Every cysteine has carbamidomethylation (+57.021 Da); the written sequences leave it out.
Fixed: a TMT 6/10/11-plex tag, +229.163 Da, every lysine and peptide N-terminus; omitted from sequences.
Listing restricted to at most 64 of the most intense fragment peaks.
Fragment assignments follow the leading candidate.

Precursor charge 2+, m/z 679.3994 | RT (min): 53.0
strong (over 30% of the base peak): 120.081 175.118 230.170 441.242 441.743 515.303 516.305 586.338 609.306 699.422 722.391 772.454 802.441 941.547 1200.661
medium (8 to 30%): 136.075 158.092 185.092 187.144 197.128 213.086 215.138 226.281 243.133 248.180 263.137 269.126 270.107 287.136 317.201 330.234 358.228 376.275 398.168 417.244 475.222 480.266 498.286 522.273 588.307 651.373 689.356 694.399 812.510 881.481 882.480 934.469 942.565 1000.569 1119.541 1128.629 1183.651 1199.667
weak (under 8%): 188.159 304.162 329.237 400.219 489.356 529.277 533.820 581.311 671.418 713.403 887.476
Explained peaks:
ion	m/z
tag ion	230.170
y1	175.118
b3	586.338
y6	772.454
b6	941.547
b4	699.422
b1	358.228
y2-NH3	287.136
b5	812.510
y8	1000.569
y1-NH3	158.092
y3	417.244
a1	330.234
y3-NH3	400.219
y2	304.162
y7	887.476
Candidates:
1) QLDLLELER	0.99
PTMs: only the fixed ones; Chemical formula: C57[13C]4H105N14[15N]O19; Matched intensity: 36%; Bond coverage: 8 of 8; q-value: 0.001

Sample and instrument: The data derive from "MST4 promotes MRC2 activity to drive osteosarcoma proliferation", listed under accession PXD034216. The sample derives from Homo sapiens. Sample conditions: strain: SaOS-2; material: osteosarcoma cells; tmt mix: MST4 overexpression and empty vector control, three replicates each. Digestion enzyme: trypsin. The instrument was Orbitrap Fusion, and the fragmentation method was HCD.